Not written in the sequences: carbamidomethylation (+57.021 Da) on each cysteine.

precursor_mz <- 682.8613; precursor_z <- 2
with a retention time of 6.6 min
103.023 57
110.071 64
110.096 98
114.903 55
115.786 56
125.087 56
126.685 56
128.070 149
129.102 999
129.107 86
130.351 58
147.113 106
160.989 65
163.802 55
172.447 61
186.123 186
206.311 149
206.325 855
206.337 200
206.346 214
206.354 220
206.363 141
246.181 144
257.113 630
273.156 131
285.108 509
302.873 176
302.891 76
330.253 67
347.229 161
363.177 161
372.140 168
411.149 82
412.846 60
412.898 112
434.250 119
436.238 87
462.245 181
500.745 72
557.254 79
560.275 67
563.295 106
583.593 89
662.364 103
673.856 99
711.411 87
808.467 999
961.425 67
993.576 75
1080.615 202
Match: [Delta:H(2)C(2)]-EESGKPGAHVTVK
Conf.: 85%
Other candidates: none
From protein: Heterogeneous nuclear ribonucleoproteins A2/B1 (Hnrnpa2b1, O88569)
Location: 100-112
Neutral mass: 1363.708 Da
Order not fixed by the main ion series: E1-E2, G4-K5, G7-V10
Explained peaks:
Imm-H	110.071
a1	128.070
y1-H2O	129.102
y1	147.113
GK internal	186.123
y2	246.181
a2	257.113
SGK internal	273.156
b2	285.108
y3	347.229
PGAH internal	363.177
b3	372.140
b4-H2O	411.149
PGAHV internal	462.245
b10-H2O++	500.745
b5	557.254
b11++	560.275
PGAHVT internal	563.295
parent-H2O++	673.856
y7	711.411
y8	808.467
y10	993.576
y11	1080.615

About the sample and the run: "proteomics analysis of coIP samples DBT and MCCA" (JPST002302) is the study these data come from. Sample source (organism): Mus musculus. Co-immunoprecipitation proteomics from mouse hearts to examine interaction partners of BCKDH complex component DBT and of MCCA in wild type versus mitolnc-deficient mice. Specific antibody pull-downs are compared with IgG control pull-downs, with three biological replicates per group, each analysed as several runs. Protease: trypsin. Which instrument and fragmentation? Q Exactive and HCD.